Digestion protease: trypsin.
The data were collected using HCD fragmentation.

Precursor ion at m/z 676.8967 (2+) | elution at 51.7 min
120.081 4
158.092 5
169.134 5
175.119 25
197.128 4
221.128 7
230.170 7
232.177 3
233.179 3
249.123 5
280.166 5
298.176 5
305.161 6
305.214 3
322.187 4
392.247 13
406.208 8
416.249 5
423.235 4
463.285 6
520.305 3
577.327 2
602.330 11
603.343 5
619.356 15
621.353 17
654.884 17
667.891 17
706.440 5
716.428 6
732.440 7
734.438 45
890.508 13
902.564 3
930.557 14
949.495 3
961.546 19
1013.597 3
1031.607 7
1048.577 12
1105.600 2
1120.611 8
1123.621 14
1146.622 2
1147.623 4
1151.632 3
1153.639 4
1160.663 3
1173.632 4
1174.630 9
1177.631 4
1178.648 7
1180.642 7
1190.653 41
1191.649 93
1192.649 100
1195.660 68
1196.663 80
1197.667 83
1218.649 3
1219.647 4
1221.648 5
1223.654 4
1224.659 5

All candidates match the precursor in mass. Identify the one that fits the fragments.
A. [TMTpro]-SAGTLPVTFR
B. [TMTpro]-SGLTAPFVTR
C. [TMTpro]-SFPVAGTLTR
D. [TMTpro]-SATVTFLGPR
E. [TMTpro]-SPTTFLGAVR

A, that is, [TMTpro]-SAGTLPVTFR. Number of matched b and y ions: 14 for A, 5 for B, 3 for C, 5 for D and 3 for E.

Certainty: 99%
Fragment matches: 120.081 [imm. F] | 158.092 [y1-NH3] | 175.119 [y1] | 280.166 [internal PVT-H2O] | 298.176 [internal PVT] | 305.161 [y2-NH3] | 305.214 [tag ion] | 322.187 [y2] | 392.247 [b1] | 406.208 [y3-NH3] | 423.235 [y3] | 463.285 [b2] | 520.305 [b3] | 602.330 [y5-NH3] | 603.343 [b4-H2O] | 619.356 [y5] | 621.353 [b4] | 667.891 [parent-H2O++] | 706.440 [a5] | 716.428 [b5-H2O] | 732.440 [y6] | 734.438 [b5] | 890.508 [y8] | 902.564 [a7] | 930.557 [b7] | 961.546 [y9] | 1013.597 [b8-H2O] | 1031.607 [b8] | 1160.663 [b9-H2O]